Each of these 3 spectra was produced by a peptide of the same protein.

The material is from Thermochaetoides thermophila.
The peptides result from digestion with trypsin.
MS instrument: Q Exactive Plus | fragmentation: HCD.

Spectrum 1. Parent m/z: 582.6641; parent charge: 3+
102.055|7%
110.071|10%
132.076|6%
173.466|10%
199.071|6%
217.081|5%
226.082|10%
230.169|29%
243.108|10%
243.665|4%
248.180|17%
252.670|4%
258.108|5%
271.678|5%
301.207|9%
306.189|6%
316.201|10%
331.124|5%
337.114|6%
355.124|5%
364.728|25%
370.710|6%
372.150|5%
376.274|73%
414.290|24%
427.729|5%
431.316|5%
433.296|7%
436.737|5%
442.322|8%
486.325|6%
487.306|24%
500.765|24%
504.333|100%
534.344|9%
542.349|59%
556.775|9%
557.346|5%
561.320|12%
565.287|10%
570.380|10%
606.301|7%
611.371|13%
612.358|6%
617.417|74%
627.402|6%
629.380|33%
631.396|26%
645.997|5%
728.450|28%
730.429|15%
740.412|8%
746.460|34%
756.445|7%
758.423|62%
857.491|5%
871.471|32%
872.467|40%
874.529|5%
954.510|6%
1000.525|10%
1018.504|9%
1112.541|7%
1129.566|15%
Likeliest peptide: (tmt)-ALQSENQELQK(tmt)
P(correct): 99%
Marked peaks:
504.33 y2
617.42 y3
376.27 y1
758.42 b5
542.35 b3
872.47 b6
746.46 y4
629.38 b4
230.17 intact tag
728.45 y4-H2O
364.73 y4-H2O^2
414.29 b2
487.31 y2-NH3
1129.57 b8
730.43 a5
611.37 b4-H2O
243.11 internal NQ
1000.53 b7
301.21 b1
740.41 b5-H2O
1112.54 b8-NH3
102.06 Imm-E
612.36 b4-NH3
199.07 internal SE-H2O
486.33 y2-H2O
258.11 internal QE
217.08 internal SE
331.12 internal SEN
857.49 y5-NH3
372.15 internal ENQ
252.67 y2^2

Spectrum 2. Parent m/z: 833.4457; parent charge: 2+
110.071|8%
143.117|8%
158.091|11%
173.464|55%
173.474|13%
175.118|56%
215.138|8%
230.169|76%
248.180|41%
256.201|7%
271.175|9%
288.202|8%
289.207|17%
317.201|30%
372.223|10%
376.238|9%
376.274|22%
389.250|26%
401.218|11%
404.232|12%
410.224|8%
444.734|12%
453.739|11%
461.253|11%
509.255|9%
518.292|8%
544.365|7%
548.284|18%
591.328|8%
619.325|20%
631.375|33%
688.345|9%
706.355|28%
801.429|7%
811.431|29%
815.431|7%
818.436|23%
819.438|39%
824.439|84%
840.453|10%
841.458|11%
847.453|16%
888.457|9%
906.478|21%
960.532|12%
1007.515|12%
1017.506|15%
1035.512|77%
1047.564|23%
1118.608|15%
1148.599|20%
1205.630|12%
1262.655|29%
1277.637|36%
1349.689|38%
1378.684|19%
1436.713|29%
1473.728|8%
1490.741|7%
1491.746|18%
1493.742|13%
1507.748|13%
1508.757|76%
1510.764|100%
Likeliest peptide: (tmt)-SSGSASLSEIETLR
P(correct): 99%
Marked peaks:
824.44 parent-H2O^2
1035.51 b9
230.17 intact tag
175.12 y1
819.44 b7
1349.69 y13
1277.64 b11
631.38 y5
317.20 b1
1262.66 y12
706.36 b6
389.25 y3
1047.56 y9
906.48 b8
1148.60 b10
619.33 b5
1378.68 b12
548.28 b4
289.21 a1
847.45 y7
1017.51 b9-H2O
1118.61 y10
1205.63 y11
960.53 y8
404.23 b2
1007.52 a9
461.25 b3
158.09 y1-NH3
372.22 y3-NH3
888.46 b8-H2O
271.18 y2-NH3
376.24 a2
688.35 b6-H2O
591.33 a5
288.20 y2
215.14 internal TL
518.29 y4
801.43 b7-H2O

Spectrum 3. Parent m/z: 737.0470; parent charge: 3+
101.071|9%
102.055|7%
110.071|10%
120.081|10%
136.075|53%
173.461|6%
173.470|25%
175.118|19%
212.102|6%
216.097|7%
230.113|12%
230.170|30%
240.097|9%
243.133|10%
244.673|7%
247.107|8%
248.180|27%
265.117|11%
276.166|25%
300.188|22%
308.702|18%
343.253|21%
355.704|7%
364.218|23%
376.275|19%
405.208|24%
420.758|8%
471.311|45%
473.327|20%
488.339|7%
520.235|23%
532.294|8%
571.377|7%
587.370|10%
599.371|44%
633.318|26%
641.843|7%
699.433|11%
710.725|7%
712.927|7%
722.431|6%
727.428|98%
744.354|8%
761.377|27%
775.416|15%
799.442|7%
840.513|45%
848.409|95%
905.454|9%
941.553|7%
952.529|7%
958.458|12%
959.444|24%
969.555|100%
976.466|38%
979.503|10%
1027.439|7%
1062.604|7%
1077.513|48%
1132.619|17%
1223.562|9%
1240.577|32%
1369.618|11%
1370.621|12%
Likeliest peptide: (tmt)-LQQQLEYTQSQLDETR
P(correct): 99%
Marked peaks:
969.56 b6
727.43 b4
848.41 y7
136.08 Imm-Y
1077.51 y9
840.51 b5
471.31 b2
599.37 b3
976.47 y8
1240.58 y10
230.17 intact tag
761.38 y6
633.32 y5
276.17 y2
405.21 y3
959.44 y8-NH3
520.24 y4
343.25 b1
175.12 y1
1132.62 b7
230.11 internal TQ
1370.62 y11 13C
958.46 y8-H2O
1369.62 y11
699.43 a4
265.12 internal YT
243.13 internal LE
101.07 Imm-Q
1223.56 y10-NH3
247.11 internal YT-H2O
744.35 y6-NH3
216.10 internal QS
952.53 b6-NH3
941.55 a6
102.06 Imm-E
571.38 a3
212.10 internal TQ-H2O

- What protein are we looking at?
  Protein MLP1 homolog (MLP1, G0SA56, Chaetomium thermophilum).